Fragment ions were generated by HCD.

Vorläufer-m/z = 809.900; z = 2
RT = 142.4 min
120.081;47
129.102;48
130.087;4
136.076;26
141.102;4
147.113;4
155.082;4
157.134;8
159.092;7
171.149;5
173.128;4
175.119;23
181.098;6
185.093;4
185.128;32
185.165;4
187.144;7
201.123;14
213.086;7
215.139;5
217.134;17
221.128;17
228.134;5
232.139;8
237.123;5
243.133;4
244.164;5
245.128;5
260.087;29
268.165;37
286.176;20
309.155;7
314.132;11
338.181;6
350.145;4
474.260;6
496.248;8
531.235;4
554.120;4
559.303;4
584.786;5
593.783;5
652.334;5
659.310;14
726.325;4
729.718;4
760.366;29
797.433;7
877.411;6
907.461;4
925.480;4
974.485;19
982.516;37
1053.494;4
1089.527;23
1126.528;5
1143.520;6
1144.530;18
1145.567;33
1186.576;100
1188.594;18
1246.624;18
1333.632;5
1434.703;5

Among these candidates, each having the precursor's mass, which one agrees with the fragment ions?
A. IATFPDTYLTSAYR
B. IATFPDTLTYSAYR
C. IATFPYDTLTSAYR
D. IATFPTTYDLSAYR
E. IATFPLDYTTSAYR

Option: B; peptide: IATFPDTLTYSAYR.

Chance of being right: 90%
Assignments:
mz,ion
120.081,imm(F)
136.076,imm(Y)
157.134,a2
175.119,y1
185.093,internal PD-CO
185.128,b2
187.144,internal TL-CO
213.086,internal PD
215.139,internal TL
217.134,internal FP-CO
245.128,internal FP
268.165,b3-H2O
286.176,b3
314.132,internal PDT
338.181,y2
496.248,y4
584.786,y10-H2O++
593.783,y10++
659.310,y5
760.366,y6
974.485,y8
1089.527,y9
1186.576,y10
1333.632,y11
1434.703,y12